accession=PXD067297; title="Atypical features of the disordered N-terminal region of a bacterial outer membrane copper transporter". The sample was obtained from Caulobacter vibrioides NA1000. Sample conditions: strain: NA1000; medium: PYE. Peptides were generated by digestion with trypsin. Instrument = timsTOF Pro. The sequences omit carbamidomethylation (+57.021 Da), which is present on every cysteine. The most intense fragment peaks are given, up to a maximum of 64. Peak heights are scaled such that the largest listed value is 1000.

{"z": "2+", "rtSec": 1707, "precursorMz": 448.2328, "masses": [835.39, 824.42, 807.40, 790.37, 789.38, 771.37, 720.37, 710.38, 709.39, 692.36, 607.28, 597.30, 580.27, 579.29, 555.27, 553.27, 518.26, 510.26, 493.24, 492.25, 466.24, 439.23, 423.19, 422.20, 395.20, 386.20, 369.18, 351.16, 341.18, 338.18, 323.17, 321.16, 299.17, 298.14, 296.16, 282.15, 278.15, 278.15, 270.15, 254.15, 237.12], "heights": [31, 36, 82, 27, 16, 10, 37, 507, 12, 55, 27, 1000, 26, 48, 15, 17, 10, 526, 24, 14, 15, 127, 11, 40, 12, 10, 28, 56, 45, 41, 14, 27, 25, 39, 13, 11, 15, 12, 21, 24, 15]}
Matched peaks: y5 = 597.30, y4 = 510.26, y6 = 710.38, y3 = 439.23, y7-NH3 = 807.40, y5-H2O = 579.29, y2 = 338.18, y3-NH3 = 422.20, y7 = 824.42, b4-NH3 = 369.18, y2-NH3 = 321.16, y5-NH3 = 580.27, b3 = 299.17, y4-NH3 = 493.24, y4-H2O = 492.25, int SATY = 423.19
Peptide: ANLSATYR
Estimated probability: 0.99
Elemental formula: C38H62N12O13
Backbone bonds with an ion: 6 of 7
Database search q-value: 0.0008
Species: Caulobacter vibrioides
Measured neutral mass: 894.451 Da
Peptide ends: one end was not made by the enzyme
Order not fixed by the main ion series: Y7-R8